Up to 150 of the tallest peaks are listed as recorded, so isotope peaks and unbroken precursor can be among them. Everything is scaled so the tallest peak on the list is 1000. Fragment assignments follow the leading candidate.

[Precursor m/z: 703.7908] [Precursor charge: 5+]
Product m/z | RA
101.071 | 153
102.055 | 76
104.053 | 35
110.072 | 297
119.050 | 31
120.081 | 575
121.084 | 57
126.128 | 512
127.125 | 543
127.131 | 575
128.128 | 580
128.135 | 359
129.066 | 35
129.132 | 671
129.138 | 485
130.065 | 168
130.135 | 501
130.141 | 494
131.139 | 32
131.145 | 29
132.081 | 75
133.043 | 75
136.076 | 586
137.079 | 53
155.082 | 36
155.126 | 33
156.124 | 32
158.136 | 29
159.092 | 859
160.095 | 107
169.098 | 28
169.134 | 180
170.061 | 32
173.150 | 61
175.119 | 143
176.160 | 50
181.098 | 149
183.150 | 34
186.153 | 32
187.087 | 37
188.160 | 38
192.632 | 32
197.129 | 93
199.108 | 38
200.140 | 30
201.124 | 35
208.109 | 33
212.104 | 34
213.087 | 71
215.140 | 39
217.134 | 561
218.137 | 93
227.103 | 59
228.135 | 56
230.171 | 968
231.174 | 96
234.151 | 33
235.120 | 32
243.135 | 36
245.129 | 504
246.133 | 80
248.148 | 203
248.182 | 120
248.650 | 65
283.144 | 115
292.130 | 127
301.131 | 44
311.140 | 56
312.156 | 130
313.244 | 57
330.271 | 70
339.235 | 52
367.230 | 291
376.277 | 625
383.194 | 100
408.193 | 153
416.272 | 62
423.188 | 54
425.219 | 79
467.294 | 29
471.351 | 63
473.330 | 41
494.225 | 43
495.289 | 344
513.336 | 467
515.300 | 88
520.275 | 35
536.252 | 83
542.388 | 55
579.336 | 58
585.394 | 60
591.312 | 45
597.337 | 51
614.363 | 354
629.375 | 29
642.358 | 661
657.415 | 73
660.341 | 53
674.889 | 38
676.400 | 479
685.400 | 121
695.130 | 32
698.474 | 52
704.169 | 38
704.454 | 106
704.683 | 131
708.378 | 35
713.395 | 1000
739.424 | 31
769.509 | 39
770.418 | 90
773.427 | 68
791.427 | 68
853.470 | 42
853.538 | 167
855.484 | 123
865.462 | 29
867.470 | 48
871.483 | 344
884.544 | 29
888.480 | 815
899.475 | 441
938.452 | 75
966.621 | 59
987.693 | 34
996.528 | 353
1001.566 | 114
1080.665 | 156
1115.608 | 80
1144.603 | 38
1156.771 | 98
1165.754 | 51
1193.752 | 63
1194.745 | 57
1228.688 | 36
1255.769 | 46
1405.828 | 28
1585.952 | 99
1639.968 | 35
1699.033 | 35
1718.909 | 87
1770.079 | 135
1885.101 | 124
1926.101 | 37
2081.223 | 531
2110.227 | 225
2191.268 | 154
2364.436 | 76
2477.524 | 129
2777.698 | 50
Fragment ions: [(376.277, "y1 +K(+229.16)"), (513.336, "y2 +H"), (676.400, "y3 +Y"), (791.427, "y4 +D"), (888.480, "y5 +P"), (1001.566, "y6 +L"), (1115.608, "y7 +N"), (1228.688, "y8 +L"), (1585.952, "y9 +K(+229.16)"), (1699.033, "y10 +I"), (1770.079, "y11 +A"), (1885.101, "y12 +D"), (2081.223, "y14 +PV"), (367.230, "b1 +(+229.16)-H"), (495.289, "b2 +Q"), (248.148, "b2++"), (642.358, "b3 +F"), (713.395, "b4 +A"), (899.475, "b5 +W"), (996.528, "b6 +P"), (2191.268, "y15-H2O"), (339.235, "a1"), (467.294, "a2"), (614.363, "a3"), (685.400, "a4"), (871.483, "a5"), (169.134, "int. PV-CO"), (197.129, "int. PV"), (200.140, "int. LN-CO"), (213.087, "int. PD"), (217.134, "int. PF-CO"), (228.135, "int. LN"), (245.129, "int. PF"), (283.144, "int. FY-CO"), (292.130, "int. YQ"), (301.131, "int. YH"), (311.140, "int. FY"), (312.156, "int. PVD"), (383.194, "int. PVDA"), (408.193, "int. PFY"), (471.351, "int. IK(+229.16)"), (536.252, "int. PFYQ"), (542.388, "int. AIK(+229.16)"), (585.394, "int. K(+229.16)LN"), (657.415, "int. DAIK(+229.16)"), (698.474, "int. IK(+229.16)LN"), (853.538, "int. PVDAIK(+229.16)"), (101.071, "imm. Q"), (110.072, "imm. H"), (120.081, "imm. F"), (136.076, "imm. Y"), (159.092, "imm. W"), (230.171, "whole tag"), (126.128, "reporter ion"), (127.125, "reporter ion"), (127.131, "reporter ion"), (128.128, "reporter ion"), (128.135, "reporter ion"), (129.132, "reporter ion"), (129.138, "reporter ion"), (130.135, "reporter ion"), (130.141, "reporter ion"), (131.139, "reporter ion"), (131.145, "reporter ion"), (121.084, "imm. F iso1"), (137.079, "imm. Y iso1"), (160.095, "imm. W iso1"), (218.137, "int. PF-CO iso1"), (231.174, "whole tag iso1"), (246.133, "int. PF iso1"), (248.650, "b2++ iso1")]
Proposed peptide: (+229.16)-HQFAWPFYQPVDAIK(+229.16)LNLPDYHK(+229.16) - near certain
Mods: a TMT 6/10/11-plex tag on the N-terminus, a TMT 6/10/11-plex tag on K15 and a TMT 6/10/11-plex tag on K23 | Chemical formula: C161[13C]12H251N36[15N]3O39 | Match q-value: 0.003 | Protein match: Bromodomain-containing protein 3 (BRD3, Q15059) | Location: 53-75 | Organism: Homo sapiens | Observed mass: 3513.918 Da

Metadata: This one is from Homo sapiens. Sample conditions: strain: iPSC line with NKX2-1 GFP and SFTPC tdTomato reporters; material: iPSC-derived alveolar epithelial type 2 cells; genotype: doxycycline-inducible KRAS G12D in AAVS1; extract: whole proteome; tmt mix: doxycycline vs vehicle. Digestion of the proteins employed trypsin. Data were collected on Q Exactive HF-X. Note that fragments of known charge are reported as if singly charged.